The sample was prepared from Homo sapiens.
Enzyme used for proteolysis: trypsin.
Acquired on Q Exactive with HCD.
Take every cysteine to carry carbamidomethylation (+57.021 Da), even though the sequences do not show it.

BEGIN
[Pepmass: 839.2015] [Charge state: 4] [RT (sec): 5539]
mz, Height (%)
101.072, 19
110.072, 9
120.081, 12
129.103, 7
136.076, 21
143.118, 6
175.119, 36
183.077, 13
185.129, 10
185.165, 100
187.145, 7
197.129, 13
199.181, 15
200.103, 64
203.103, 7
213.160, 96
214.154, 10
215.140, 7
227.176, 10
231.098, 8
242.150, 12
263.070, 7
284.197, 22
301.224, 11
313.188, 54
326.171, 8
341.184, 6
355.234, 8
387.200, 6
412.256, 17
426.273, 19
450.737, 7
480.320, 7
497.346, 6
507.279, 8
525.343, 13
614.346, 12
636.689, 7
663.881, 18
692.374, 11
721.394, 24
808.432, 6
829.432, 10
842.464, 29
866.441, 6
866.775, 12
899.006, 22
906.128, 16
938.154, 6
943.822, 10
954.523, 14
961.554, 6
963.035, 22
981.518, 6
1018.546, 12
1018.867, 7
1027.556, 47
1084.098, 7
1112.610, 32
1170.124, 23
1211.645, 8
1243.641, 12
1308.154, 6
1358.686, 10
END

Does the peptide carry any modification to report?
Affirmative: oxidation on M9 and a diglycine remnant of ubiquitin on K16.

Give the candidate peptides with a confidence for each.
VLAQLLTEM[+15.9949]DGIEQLK[+114.0429]DVTILAATNRPDR, 99%

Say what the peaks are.
101.07 immonium Q; 175.12 y1; 185.13 int(LA); 185.17 a2; 187.15 int(LT-CO); 197.13 int(LT-H2O); 199.18 int(LL-CO); 200.10 int(AQ); 203.10 int(TE-CO); 213.16 b2; 214.15 int(QL-CO); 215.14 int(LT); 227.18 int(LL); 231.10 int(TE); 242.15 int(QL); 263.07 int(M[+15.9949]D); 284.20 b3; 313.19 int(LAQ); 355.23 int(QLL); 387.20 y3; 412.26 b4; 426.27 int(LAQL); 450.74 y8++; 497.35 a5; 507.28 y9++; 525.34 b5; 614.35 y11++; 663.88 y12++; 721.39 y13++; 829.43 y7; 842.46 y14++; 899.01 y15++; 906.13 y23+++; 943.82 y24+++; 954.52 y16-NH3++; 963.04 y16++; 981.52 y25+++; 1018.55 y17-H2O++; 1027.56 y17++; 1084.10 y18++; 1112.61 y19++; 1170.12 y20++; 1211.65 y21-CH4SO++; 1243.64 y21++; 1308.15 y22++; 1358.69 y23++

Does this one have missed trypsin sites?
No, none.

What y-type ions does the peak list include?
y1, y3, y7, y8, y9, y11, y12, y13, y14, y15, y16, y17, y18, y19, y20, y21, y22, y23, y24 and y25.